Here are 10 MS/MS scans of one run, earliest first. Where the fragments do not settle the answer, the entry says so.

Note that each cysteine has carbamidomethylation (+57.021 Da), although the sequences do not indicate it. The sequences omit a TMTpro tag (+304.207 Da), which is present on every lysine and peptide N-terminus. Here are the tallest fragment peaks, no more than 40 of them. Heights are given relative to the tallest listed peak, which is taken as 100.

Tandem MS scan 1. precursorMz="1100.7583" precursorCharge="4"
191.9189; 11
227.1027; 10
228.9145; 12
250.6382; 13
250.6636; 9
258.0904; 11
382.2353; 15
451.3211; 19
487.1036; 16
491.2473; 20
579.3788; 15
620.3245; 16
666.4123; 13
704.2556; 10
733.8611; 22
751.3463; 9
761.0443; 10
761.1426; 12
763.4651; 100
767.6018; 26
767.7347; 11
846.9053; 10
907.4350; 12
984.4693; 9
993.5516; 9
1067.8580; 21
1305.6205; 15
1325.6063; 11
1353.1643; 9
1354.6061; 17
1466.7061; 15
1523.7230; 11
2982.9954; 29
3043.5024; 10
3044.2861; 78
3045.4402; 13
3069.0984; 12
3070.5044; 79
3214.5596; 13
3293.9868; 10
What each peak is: y_4++ 382.2353, y_1 451.3211, y_2 579.3788, b_3 620.3245, y_3 666.4123, PCSETE internal 704.2556, y_10++ 733.8611, y_4 763.4651, y_12++ 846.9053, b_6 907.4350, b_13-H3PO4++ 984.4693, y_6 993.5516, b_20-H3PO4++ 1305.6205, b_20++ 1354.6061, y_10 1466.7061
Assignment: AEDGTEDS[Phospho]EEEGKAETLGGNPEPCSETEPSQK, very likely
Matched intensity: 39%
Bond coverage: 9 of 31
Order not fixed by the main ion series: A1-D3, G4-E6, D7-N20, P21-E22, P23-E26, T27-E28

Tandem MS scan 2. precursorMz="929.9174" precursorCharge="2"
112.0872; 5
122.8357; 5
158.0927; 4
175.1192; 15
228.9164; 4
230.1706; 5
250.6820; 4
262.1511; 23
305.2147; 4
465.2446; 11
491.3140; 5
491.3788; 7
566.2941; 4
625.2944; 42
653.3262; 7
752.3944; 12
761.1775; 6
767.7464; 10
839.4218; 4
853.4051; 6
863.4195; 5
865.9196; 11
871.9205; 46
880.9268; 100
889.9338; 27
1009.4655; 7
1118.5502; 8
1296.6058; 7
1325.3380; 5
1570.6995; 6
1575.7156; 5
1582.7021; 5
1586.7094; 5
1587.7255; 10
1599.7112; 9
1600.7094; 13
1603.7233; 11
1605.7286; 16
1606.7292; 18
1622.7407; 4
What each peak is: imm(R-NH3) 112.0872, y_1-NH3 158.0927, y_1 175.1192, y_2 262.1511, intact tag 305.2147, b_1 465.2446, b_2 566.2941, y_5 625.2944, b_3 653.3262, b_4 752.3944, b_5 839.4218, y_7 853.4051, precursor-H3PO4++ 880.9268, y_9-H3PO4 1009.4655, y_12-H3PO4 1296.6058
Assignment: CTSVSS[Phospho]LDSFESR, very likely; alternatively CTSVS[Phospho]SLDSFESR, long shot
The site of the modification is ambiguous.
Matched intensity: 50%
Bond coverage: 9 of 12
Order not fixed by the main ion series: L7-D8, S9-E11

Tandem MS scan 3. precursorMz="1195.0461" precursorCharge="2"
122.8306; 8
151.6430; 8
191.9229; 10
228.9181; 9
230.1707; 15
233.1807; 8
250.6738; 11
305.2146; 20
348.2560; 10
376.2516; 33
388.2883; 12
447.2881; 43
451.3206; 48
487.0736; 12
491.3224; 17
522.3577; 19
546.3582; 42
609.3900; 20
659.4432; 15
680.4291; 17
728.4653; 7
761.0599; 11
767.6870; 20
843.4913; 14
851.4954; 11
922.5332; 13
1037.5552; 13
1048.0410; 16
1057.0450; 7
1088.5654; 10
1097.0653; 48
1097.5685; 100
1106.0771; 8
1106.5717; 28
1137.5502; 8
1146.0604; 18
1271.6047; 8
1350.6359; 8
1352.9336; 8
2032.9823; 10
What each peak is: intact tag 305.2146, a_1 348.2560, b_1 376.2516, b_2 447.2881, y_1 451.3206, y_2 522.3577, b_3 546.3582, y_3 609.3900, b_4 659.4432, y_4 680.4291, b_5-H3PO4 728.4653, b_6-H3PO4 843.4913, y_6 851.4954, y_7 922.5332, y_8 1037.5552, precursor-H3PO4++ 1146.0604, y_11-H3PO4 1350.6359
Assignment: AAVLS[Phospho]DS[Phospho]EDDAGNASAK, near certain
Matched intensity: 47%
Bond coverage: 11 of 16
Order not fixed by the main ion series: S5-D9, G12-N13

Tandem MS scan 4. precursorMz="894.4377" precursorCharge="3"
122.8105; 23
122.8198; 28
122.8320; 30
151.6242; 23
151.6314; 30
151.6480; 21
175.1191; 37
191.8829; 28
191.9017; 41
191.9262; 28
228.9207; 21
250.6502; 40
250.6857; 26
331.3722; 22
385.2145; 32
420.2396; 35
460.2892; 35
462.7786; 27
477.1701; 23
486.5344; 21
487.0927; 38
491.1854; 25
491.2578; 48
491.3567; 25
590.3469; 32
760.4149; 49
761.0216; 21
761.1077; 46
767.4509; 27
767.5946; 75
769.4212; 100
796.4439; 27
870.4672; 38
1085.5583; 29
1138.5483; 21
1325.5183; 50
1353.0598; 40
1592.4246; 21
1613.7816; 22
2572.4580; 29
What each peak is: y_1 175.1191, y_7++ 385.2145, b_1 420.2396, y_4 460.2892, b_3 590.3469, b_5-H3PO4 760.4149, y_7 769.4212, y_8 870.4672, y_10 1085.5583, y_15 1613.7816
Assignment: DVATS[Phospho]PISPTENNTTPPDALTR, toss-up; alternatively DVAT[Phospho]SPISPTENNTTPPDALTR, long shot
The site of the modification is ambiguous.

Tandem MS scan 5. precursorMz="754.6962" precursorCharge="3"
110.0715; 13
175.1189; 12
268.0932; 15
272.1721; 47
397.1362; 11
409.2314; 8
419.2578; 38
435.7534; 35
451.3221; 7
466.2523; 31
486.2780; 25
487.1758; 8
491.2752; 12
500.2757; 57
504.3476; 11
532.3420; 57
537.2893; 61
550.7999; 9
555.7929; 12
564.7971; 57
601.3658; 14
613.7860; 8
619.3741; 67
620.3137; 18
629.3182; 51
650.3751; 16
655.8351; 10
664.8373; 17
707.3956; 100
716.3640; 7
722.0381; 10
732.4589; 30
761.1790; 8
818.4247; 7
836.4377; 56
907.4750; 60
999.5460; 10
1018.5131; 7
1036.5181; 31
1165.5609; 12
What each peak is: imm(H) 110.0715, y_1 175.1189, y_2 272.1721, b_4-H2O 601.3658, b_4 619.3741, precursor-H3PO4+++ 722.0381, b_5 732.4589, b_7-H2O 1018.5131, b_7 1036.5181
Assignment: SGLGLHS[Phospho]SFSRAMMGSPR, toss-up; alternatively SGLGLHSSFSRAMMGS[Phospho]PR, toss-up
The site of the modification is ambiguous.

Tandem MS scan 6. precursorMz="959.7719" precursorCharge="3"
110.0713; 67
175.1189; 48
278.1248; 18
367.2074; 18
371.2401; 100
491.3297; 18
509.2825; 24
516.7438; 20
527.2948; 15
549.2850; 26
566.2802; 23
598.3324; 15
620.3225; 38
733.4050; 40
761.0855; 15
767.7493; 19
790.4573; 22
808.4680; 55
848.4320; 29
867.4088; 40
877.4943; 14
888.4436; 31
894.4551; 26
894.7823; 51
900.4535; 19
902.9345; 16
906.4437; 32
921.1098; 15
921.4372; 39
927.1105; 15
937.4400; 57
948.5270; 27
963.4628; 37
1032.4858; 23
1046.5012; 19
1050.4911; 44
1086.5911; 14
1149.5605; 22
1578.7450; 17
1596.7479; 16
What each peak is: imm(H) 110.0713, y_1 175.1189, y_3 371.2401, y_5-H3PO4 527.2948, b_2 549.2850, y_6-H3PO4 598.3324, b_3 620.3225, b_4 733.4050, y_8-H3PO4 808.4680, b_5 848.4320, b_14++ 867.4088, b_15++ 902.9345, y_8 906.4437, precursor-H3PO4+++ 927.1105, b_16-H3PO4++ 937.4400, b_6 963.4628, b_7-H2O 1032.4858, y_10-H3PO4 1046.5012, b_7 1050.4911, b_8 1149.5605, b_13-H2O 1578.7450, b_13 1596.7479
Assignment: EDALDDSVSSSSVHAS[Phospho]PLASS[Phospho]PVR, very likely; alternatively EDALDDSVSSSSVHAS[Phospho]PLAS[Phospho]SPVR, long shot
The site of the modification is ambiguous.
Matched intensity: 65%
Bond coverage: 13 of 23
Order not fixed by the main ion series: E1-D2, S9-V13, P17-S21, P22-V23

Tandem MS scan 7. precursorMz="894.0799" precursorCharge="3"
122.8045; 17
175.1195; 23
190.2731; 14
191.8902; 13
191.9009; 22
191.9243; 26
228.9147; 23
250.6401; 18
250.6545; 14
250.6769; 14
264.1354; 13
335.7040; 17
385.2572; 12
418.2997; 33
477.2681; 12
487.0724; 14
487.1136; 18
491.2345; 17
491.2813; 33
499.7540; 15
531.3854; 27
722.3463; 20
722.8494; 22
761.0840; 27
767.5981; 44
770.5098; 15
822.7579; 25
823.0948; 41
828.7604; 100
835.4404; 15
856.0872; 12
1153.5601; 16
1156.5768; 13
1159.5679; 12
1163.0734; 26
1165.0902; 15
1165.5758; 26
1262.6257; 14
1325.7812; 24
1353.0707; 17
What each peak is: y_1 175.1195, y_5++ 335.7040, y_3 385.2572, b_1 418.2997, y_9-H3PO4++ 499.7540, b_2 531.3854, y_14-H3PO4++ 722.3463, y_14-H3PO4++ 13C 722.8494, b_5 770.5098, y_11-H3PO4 1156.5768
Assignment: LLPAAS[Phospho]SDAESGTGS[Phospho]SDREPIR, long shot; alternatively LLPAASS[Phospho]DAESGTGS[Phospho]SDREPIR, long shot; alternatively LLPAAS[Phospho]SDAESGTGSS[Phospho]DREPIR, long shot; alternatively LLPAASS[Phospho]DAESGTGSS[Phospho]DREPIR, long shot
The site of the modification is ambiguous.

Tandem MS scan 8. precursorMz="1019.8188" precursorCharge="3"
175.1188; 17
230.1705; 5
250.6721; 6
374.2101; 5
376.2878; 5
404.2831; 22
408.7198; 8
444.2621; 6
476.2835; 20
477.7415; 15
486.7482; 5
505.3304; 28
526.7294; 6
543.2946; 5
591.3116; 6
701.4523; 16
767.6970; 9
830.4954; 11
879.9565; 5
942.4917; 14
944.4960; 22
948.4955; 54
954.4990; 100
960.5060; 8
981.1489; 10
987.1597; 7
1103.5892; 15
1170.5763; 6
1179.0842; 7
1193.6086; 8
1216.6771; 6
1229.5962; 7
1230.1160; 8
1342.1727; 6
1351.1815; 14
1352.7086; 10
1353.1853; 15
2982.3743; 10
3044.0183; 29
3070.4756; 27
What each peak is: y_1 175.1188, y_6++ 374.2101, a_1 376.2878, b_1 404.2831, y_7-H3PO4++ 408.7198, y_4 476.2835, b_2 505.3304, y_5 591.3116, b_4 701.4523, b_5 830.4954, precursor-H3PO4+++ 987.1597, b_8 1103.5892, b_9 1216.6771
Assignment: VTPVEGSEIGSETLSVSS[Phospho]S[Phospho]RDSTLR, long shot; alternatively VTPVEGSEIGS[Phospho]ETLSVSSS[Phospho]RDSTLR, long shot; alternatively VTPVEGSEIGSETLS[Phospho]VSSS[Phospho]RDSTLR, long shot; alternatively VTPVEGSEIGSETLSVS[Phospho]SS[Phospho]RDSTLR, long shot
The site of the modification is ambiguous.

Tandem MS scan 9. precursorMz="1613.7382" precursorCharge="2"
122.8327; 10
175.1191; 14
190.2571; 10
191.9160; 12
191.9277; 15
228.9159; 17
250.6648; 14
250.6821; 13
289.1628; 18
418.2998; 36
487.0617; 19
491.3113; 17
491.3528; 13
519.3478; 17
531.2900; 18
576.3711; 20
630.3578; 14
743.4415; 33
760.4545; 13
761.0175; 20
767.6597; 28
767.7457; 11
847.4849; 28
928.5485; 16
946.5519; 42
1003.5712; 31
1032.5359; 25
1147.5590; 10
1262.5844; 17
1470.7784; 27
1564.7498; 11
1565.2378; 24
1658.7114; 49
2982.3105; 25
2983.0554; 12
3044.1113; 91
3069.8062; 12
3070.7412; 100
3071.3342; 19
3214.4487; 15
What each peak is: y_1 175.1191, y_2 289.1628, b_1 418.2998, a_2 491.3528, b_2 519.3478, y_4 531.2900, b_3 576.3711, y_5 630.3578, y_6 743.4415, b_5 760.4545, b_6 847.4849, b_7-H2O 928.5485, b_7 946.5519, b_8 1003.5712, y_9 1032.5359, y_10 1147.5590, y_11 1262.5844, b_13 1470.7784, precursor-H3PO4++ 1564.7498, y_15-H3PO4 1658.7114
Assignment: LTGPSSVGPGPTDPDS[Phospho]DDDSSDLVIENR, near certain
Matched intensity: 48%
Bond coverage: 16 of 27
Order not fixed by the main ion series: P4-S5, P9-D13, P14-D17, S20-D22, I25-E26

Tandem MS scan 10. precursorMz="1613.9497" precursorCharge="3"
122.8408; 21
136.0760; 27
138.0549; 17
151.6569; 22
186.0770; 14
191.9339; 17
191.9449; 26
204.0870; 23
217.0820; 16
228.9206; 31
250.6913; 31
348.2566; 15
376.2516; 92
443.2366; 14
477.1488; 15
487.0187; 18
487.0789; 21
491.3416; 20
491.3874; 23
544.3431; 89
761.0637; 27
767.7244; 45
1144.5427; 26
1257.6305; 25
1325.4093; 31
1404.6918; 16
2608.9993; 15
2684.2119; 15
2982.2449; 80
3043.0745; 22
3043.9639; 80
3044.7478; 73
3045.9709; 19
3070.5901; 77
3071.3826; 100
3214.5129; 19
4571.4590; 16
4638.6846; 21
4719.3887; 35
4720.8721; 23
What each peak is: imm(Y) 136.0760, y_2-H2O 217.0820, a_1 348.2566, b_1 376.2516, b_3 544.3431, b_9 1144.5427, b_10 1257.6305, b_11 1404.6918, b_24 2982.2449
Assignment: APAPDEGSDLFYDDYYEDGEVEEADSCFGDEEDDS[Phospho]GTEES, long shot; alternatively APAPDEGSDLFYDDYYEDGEVEEADS[Phospho]CFGDEEDDSGTEES, long shot; alternatively APAPDEGSDLFYDDYYEDGEVEEADSCFGDEEDDSGT[Phospho]EES, long shot; alternatively APAPDEGSDLFYDDY[Phospho]YEDGEVEEADSCFGDEEDDSGTEES, long shot
The site of the modification is ambiguous.

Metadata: The biological material was derived from Mus musculus. The study characterises knock-in mice carrying a human autism-linked Dyrk1a frameshift mutation (I48K) and tests whether early chronic lithium treatment rescues their phenotypes. Whole-brain phospho-proteomes were compared between wild-type and mutant mice, vehicle- or lithium-treated, at postnatal day 21. Only two fraction runs are deposited, so each run likely holds several conditions. Conditions of this sample: material: whole brain; time: postnatal day 21; extract: phosphopeptide immunoaffinity enrichment. Proteolysis was carried out with trypsin. The peptide ions were fragmented by HCD; the mass spectrometer was Orbitrap Fusion.